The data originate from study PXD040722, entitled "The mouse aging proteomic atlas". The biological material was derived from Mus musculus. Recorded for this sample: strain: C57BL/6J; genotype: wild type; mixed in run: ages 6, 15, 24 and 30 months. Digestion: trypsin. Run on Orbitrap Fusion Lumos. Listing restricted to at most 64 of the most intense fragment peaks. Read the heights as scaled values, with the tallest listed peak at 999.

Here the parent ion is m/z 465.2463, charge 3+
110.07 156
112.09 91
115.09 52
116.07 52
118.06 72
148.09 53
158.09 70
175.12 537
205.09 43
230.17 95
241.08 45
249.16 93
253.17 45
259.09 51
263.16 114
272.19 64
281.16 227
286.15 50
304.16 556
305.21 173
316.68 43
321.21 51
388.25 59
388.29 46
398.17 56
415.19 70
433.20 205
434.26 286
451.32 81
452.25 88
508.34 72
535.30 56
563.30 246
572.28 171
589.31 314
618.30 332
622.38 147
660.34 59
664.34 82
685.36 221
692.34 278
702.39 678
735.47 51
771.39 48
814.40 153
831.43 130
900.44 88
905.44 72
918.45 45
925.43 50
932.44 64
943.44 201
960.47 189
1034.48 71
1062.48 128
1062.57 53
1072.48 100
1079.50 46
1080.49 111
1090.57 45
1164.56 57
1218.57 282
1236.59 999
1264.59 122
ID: [TMTpro]-EEELREER
ID confidence: near certain
Modifications: a TMTpro tag on the N-terminus
Elemental formula: C51[13C]7H97N15[15N]2O22
Calculated monoisotopic mass: 1392.7170 Da
Precursor error: +0.1 ppm
Bonds covered: 7 of 7
Protein: Trichohyalin (Tchh, A0A0B4J1F9)
Location: 522-529
Species: Mus musculus
Residues the ladder does not order: none
Labelled peaks: 175.12 = y(1) | 304.16 = y(2) | 433.20 = y(3) | 589.31 = y(4) | 702.39 = y(5) | 831.43 = y(6) | 960.47 = y(7) | 434.26 = b(1) | 563.30 = b(2) | 692.34 = b(3) | 1090.57 = b(6) | 158.09 = y(1)-NH3 | 286.15 = y(2)-H2O | 415.19 = y(3)-H2O | 572.28 = y(4)-NH3 | 685.36 = y(5)-NH3 | 814.40 = y(6)-NH3 | 943.44 = y(7)-NH3 | 535.30 = a(2) | 664.34 = a(3) | 1062.57 = a(6) | 241.08 = internal EE-H2O | 259.09 = internal EE | 112.09 = immonium R-NH3 | 305.21 = whole tag